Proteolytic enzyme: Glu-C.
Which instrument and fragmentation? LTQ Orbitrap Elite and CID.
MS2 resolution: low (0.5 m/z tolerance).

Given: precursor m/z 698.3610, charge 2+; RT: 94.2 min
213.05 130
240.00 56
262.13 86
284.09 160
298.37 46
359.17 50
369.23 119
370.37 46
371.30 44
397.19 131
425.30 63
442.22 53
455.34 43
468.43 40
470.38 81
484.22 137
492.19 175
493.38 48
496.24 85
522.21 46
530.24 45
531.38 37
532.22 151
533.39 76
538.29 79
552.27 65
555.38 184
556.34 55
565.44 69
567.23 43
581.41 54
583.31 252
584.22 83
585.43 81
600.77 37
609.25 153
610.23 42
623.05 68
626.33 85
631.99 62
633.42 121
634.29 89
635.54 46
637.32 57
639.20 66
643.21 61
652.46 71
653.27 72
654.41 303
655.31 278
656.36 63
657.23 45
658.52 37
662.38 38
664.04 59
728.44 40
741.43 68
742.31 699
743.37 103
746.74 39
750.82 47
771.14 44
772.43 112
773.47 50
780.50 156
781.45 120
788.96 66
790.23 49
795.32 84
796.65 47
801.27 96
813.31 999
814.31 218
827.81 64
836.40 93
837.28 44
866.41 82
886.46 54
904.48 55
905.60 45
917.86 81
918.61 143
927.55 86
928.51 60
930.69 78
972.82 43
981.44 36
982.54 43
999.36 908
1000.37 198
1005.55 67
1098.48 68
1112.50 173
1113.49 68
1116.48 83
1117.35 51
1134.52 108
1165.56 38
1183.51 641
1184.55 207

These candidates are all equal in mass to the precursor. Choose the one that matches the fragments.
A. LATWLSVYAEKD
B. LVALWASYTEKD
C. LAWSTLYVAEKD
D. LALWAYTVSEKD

B, peptide LVALWASYTEKD. Matching the b and y ions to the spectrum gives 7 for A, 20 for B, 6 for C and 9 for D.

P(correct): 99%
What each peak is: 213.05: b2 | 262.13: y2 | 284.09: b3 | 369.23: a4 | 397.19: b4 | 492.19: y4 | 493.38: y4 iso1 | 555.38: a5 | 583.31: b5 | 584.22: b5 iso1 | 626.33: a6 | 654.41: b6 | 741.43: b7 | 742.31: y6 | 743.37: y6 iso1 | 795.32: y7-H2O | 813.31: y7 | 814.31: y7 iso1 | 886.46: b8-H2O | 904.48: b8 | 981.44: y8-H2O | 999.36: y8 | 1000.37: y8 iso1 | 1005.55: b9 | 1112.50: y9 | 1113.49: y9 iso1 | 1116.48: b10-H2O | 1117.35: b10-H2O iso1 | 1134.52: b10 | 1165.56: y10-H2O | 1183.51: y10 | 1184.55: y10 iso1